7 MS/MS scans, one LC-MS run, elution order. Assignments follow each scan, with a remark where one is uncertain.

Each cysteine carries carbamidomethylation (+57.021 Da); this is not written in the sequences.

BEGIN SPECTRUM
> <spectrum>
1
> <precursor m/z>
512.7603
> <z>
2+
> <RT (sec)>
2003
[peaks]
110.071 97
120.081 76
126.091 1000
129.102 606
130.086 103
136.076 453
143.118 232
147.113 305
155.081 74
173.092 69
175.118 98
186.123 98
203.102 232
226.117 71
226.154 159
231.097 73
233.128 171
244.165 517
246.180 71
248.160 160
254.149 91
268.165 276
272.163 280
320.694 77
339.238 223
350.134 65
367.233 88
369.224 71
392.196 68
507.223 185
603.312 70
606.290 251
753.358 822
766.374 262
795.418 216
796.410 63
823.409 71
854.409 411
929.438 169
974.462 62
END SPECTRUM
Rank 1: (ac)-KTFVDNMK
Estimated probability: 98%
Monoisotopic mass: 1023.5059 Da
Intensity explained: 46%
Bond coverage: 6 of 7
From protein: Alpha-N-acetylneuraminide alpha-2,8-sialyltransferase (ST8SIA1, Q92185)
Position in protein: 204-211
Neutral mass: 1023.506 Da
Fragment ions: y(6) = 753.358, y(1)-H2O = 129.102, a(2) = 244.165, y(7) = 854.409, y(1) = 147.113, b(2) = 272.163, y(5) = 606.290, a(1) = 143.118, y(4) = 507.223, y(1)-NH3 = 130.086, b(2)-H2O = 254.149, imm(F) = 120.081, y(3) = 392.196

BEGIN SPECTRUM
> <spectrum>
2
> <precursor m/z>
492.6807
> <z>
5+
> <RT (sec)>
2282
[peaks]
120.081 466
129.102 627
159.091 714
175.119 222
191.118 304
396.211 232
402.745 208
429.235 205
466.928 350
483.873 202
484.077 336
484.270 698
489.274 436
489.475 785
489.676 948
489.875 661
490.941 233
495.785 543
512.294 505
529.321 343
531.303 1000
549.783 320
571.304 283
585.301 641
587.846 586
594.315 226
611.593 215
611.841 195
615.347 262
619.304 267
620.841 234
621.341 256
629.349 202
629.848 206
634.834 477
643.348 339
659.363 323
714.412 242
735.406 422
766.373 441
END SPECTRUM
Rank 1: ARRQTSRGAMAVLAWKFPRTR
Estimated probability: 90%
Monoisotopic mass: 2458.3604 Da
Intensity explained: 66%
Bond coverage: 7 of 20
From protein: Alpha-N-acetylneuraminide alpha-2,8-sialyltransferase (ST8SIA1, Q92185)
Position in protein: 7-27
Neutral mass: 2458.367 Da
Fragment ions: y(8)²⁺ = 531.303, p-NH3⁵⁺+2i = 489.676, p-NH3⁵⁺+i = 489.475, imm(W) = 159.091, p-NH3⁵⁺+3i = 489.875, b(11)-NH3²⁺ = 585.301, y(9)²⁺ = 587.846, y(7)²⁺ = 495.785, y(4)-NH3 = 512.294, b(12)-NH3²⁺ = 634.834, imm(F) = 120.081, p-NH3⁵⁺ = 489.274, b(14)²⁺ = 735.406, b(13)³⁺ = 466.928, y(4) = 529.321, b(12)²⁺ = 643.348, y(5)-NH3 = 659.363, b(10)-NH3²⁺ = 549.783, b(11)³⁺ = 396.211, y(1) = 175.119, y(6)²⁺ = 402.745, b(12)³⁺ = 429.235

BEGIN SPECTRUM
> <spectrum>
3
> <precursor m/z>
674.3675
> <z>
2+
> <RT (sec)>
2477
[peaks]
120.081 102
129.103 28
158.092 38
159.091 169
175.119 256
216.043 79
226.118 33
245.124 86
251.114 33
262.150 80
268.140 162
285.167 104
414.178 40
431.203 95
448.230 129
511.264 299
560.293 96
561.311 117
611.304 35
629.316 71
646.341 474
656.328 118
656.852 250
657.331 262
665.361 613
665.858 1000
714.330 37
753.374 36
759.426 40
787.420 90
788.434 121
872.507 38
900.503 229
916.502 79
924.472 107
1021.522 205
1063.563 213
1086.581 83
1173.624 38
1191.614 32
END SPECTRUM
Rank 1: QRFQNLLWSR
Estimated probability: 99%
Monoisotopic mass: 1346.7208 Da
Intensity explained: 67%
Bond coverage: 7 of 9
From protein: Alpha-N-acetylneuraminide alpha-2,8-sialyltransferase (ST8SIA1, Q92185)
Position in protein: 194-203
Neutral mass: 1346.720 Da
Fragment ions: p-NH3²⁺ = 665.858, p-H2O²⁺ = 665.361, y(1) = 175.119, b(7) = 900.503, y(8) = 1063.563, imm(W) = 159.091, b(2)-NH3 = 268.140, y(3) = 448.230, y(6) = 788.434, b(5)-H2O = 656.328, y(4) = 561.311, b(2) = 285.167, imm(F) = 120.081, b(4) = 560.293, y(3)-NH3 = 431.203, b(6) = 787.420, y(2)-NH3 = 245.124, b(8) = 1086.581, y(2) = 262.150, y(7) = 916.502, a(6) = 759.426, b(9) = 1173.624, y(1)-NH3 = 158.092, a(7) = 872.507

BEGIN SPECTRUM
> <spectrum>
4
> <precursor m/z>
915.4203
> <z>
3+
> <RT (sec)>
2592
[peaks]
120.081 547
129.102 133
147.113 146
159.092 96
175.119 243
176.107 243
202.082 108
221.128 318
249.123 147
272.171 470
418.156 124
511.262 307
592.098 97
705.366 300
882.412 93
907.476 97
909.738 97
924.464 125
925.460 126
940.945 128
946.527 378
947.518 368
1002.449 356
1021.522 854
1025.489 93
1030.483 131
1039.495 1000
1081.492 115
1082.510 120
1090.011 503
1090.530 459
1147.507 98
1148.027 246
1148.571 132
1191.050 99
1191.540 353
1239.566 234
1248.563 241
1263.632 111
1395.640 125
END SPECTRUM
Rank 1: FTNSDTPTSFNHMDSDKLSGLWSR at M+1
Estimated probability: 75%
Other possibilities: FTN(deam)SDTPTSFNHMDSDKLSGLWSR [10%]
From protein: Torsin-1A-interacting protein 2 (TOR1AIP2, Q8NFQ8)
Position in protein: 426-449
Neutral mass: 2743.239 Da (M+1 peak)
Fragment ions (best match): y(18)²⁺ = 1039.495, imm(F) = 120.081, y(19)²⁺ = 1090.011, a(2) = 221.128, y(6) = 705.366, y(1) = 175.119, b(2) = 249.123, y(18)-H2O²⁺ = 1030.483, int(TNSD) = 418.156, y(19)-NH3²⁺ = 1081.492, y(11) = 1263.632, y(21)²⁺ = 1191.050, imm(W) = 159.092

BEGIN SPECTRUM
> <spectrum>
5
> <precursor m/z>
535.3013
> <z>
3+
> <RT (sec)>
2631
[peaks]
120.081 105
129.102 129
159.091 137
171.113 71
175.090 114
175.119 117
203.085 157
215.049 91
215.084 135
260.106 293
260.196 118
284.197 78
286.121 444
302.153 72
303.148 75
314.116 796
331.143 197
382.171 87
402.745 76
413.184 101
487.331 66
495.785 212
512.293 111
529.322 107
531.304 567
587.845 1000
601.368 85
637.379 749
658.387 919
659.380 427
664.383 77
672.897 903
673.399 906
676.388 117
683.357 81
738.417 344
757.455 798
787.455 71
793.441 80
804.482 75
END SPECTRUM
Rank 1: GAMAVLAWKFPRTR
Estimated probability: 99%
Monoisotopic mass: 1602.8817 Da
Intensity explained: 61%
Bond coverage: 10 of 13
From protein: Alpha-N-acetylneuraminide alpha-2,8-sialyltransferase (ST8SIA1, Q92185)
Position in protein: 14-27
Neutral mass: 1602.882 Da
Fragment ions: y(9)²⁺ = 587.845, y(11)²⁺+i = 673.399, y(11)²⁺ = 672.897, y(10)²⁺ = 637.379, y(8)²⁺ = 531.304, y(12)²⁺ = 738.417, b(3) = 260.106, y(7)²⁺ = 495.785, b(4) = 331.143, int(AM) = 203.085, imm(W) = 159.091, y(5) = 676.388, y(1) = 175.119, int(AM-CO) = 175.090, y(4)-NH3 = 512.293, y(4) = 529.322, imm(F) = 120.081, int(AVL) = 284.197, y(11)-NH3²⁺ = 664.383, y(6)²⁺ = 402.745, a(4) = 303.148, y(6) = 804.482, int(MAV) = 302.153, y(6)-NH3 = 787.455, int(AV) = 171.113

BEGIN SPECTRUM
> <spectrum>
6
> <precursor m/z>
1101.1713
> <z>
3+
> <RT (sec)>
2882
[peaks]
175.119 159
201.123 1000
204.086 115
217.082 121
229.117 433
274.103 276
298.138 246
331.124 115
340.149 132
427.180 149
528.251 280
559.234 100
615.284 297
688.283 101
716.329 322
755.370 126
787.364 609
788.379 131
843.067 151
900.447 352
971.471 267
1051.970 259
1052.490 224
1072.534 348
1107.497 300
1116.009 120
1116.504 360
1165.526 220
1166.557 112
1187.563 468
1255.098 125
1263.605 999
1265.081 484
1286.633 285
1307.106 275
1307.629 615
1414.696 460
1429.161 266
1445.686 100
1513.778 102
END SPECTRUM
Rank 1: DISEGGESPVVQSDEEEVQVDTALATSHTDR at M+1
Estimated probability: 90%
Monoisotopic mass: 3299.4913 Da
Intensity explained: 78%
Bond coverage: 18 of 30
From protein: Dysbindin (DTNBP1, Q96EV8)
Position in protein: 309-339
Neutral mass: 3300.492 Da (M+1 peak)
Fragment ions: a(2) = 201.123, y(23)²⁺ = 1263.605, y(7) = 787.364, y(11) = 1187.563, y(13) = 1414.696, b(2) = 229.117, y(20)²⁺+i = 1116.504, y(8) = 900.447, y(10) = 1072.534, y(6) = 716.329, y(20)-NH3²⁺ = 1107.497, y(5) = 615.284, y(12) = 1286.633, y(4) = 528.251, int(SEG) = 274.103, y(24)²⁺ = 1307.106, y(19)²⁺ = 1051.970, b(3)-H2O = 298.138, b(11)-H2O = 1052.490, y(21)²⁺ = 1165.526, y(1) = 175.119, b(4)-H2O = 427.180, y(23)-NH3²⁺ = 1255.098, int(SE) = 217.082, y(20)²⁺ = 1116.009, int(QSD) = 331.124, y(14) = 1513.778, b(7) = 688.283, b(6) = 559.234

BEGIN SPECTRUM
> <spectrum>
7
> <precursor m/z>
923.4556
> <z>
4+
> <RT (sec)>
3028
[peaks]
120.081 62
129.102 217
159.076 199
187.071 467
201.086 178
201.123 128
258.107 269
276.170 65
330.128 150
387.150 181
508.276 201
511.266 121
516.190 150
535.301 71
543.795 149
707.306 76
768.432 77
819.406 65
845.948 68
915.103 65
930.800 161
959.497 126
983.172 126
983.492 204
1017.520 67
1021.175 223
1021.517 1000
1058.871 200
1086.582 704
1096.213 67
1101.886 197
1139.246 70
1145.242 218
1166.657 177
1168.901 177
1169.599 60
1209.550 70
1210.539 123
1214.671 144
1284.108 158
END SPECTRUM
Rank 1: DAAEELNASSRPQTWDEVTVEFKPGLFHGVGFR at M+1
Estimated probability: 75%
Other possibilities: DAAEELN(deam)ASSRPQTWDEVTVEFKPGLFHGVGFR [10%]; DAAEELNASSRPQ(deam)TWDEVTVEFKPGLFHGVGFR [5%]
From protein: G-protein coupled receptor-associated sorting protein 2 (GPRASP2, Q96D09)
Position in protein: 477-509
Neutral mass: 3689.793 Da (M+1 peak)
Fragment ions (best match): y(27)³⁺+i = 1021.517, y(10) = 1086.582, b(2) = 187.071, b(3) = 258.107, y(27)³⁺ = 1021.175, y(28)³⁺ = 1058.871, a(2) = 159.076, y(29)³⁺ = 1101.886, b(4) = 387.150, int(AE) = 201.086, b(5) = 516.190, int(AEE) = 330.128, y(10)²⁺ = 543.795, y(11) = 1214.671, int(VT) = 201.123, y(25)³⁺ = 959.497, y(26)³⁺ = 983.172, y(5) = 535.301, y(15)²⁺ = 845.948, y(18)²⁺ = 1017.520, int(FK) = 276.170, imm(F) = 120.081

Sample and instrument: Source organism: Homo sapiens. Peptides were generated by digestion with trypsin. For these spectra the fragmentation method was HCD.